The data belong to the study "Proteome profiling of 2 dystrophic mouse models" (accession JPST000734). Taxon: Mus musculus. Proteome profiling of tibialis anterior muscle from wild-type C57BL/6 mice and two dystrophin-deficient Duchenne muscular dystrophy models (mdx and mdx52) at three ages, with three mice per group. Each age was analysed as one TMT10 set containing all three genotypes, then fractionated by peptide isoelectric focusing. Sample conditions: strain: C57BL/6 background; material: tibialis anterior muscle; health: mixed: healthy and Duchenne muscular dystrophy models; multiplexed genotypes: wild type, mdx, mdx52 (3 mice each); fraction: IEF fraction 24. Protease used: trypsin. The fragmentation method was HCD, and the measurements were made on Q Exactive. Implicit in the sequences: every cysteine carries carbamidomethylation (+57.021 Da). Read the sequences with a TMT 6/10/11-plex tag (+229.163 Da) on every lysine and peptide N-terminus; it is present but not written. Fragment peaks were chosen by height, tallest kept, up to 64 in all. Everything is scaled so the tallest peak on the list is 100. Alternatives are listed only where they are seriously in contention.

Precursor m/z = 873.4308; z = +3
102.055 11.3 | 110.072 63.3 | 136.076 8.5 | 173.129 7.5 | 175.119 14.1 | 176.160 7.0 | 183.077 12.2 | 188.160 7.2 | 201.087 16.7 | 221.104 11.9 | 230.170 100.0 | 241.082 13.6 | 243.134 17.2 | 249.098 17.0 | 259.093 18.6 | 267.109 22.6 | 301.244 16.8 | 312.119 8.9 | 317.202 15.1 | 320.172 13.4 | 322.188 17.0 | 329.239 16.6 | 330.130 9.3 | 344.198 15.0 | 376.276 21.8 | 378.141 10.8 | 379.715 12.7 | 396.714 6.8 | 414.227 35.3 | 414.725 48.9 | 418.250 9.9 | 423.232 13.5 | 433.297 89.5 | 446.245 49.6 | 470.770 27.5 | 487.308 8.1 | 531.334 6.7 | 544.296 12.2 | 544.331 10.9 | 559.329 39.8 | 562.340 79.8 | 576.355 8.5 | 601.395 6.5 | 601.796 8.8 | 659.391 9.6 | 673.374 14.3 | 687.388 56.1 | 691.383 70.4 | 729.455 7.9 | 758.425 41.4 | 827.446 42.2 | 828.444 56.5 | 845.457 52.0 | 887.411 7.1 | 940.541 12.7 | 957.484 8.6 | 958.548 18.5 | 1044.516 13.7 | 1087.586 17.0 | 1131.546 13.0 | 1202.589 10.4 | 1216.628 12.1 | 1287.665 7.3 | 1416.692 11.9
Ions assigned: y1 (376.28) | y2 (433.30) | y3 (562.34) | y4 (691.38) | y5 (828.44) | y5^2 (414.73) | y6 (957.48) | y7 (1044.52) | y8 (1131.55) | y9 (1202.59) | y9^2 (601.80) | b1 (317.20) | b2 (446.25) | b3 (559.33) | b4 (687.39) | b5 (758.43) | b6 (845.46) | b7 (958.55) | b8 (1087.59) | b9 (1216.63) | b10 (1287.67) | y3-H2O (544.33) | y4-H2O (673.37) | b6-H2O (827.45) | a2 (418.25) | a3 (531.33) | a4 (659.39) | int. EA-H2O (183.08) | int. EA (201.09) | int. EE-H2O (241.08) | int. EL (243.13) | int. EH-H2O (249.10) | int. EE (259.09) | int. EH (267.11) | int. EEA-H2O (312.12) | int. EEA (330.13) | E immonium (102.06) | H immonium (110.07) | tag ion (230.17)
Call: SELQASLEEAEASSEHEEGK - 0.75; else none of these - 0.25
Neutral mass: 2617.271 Da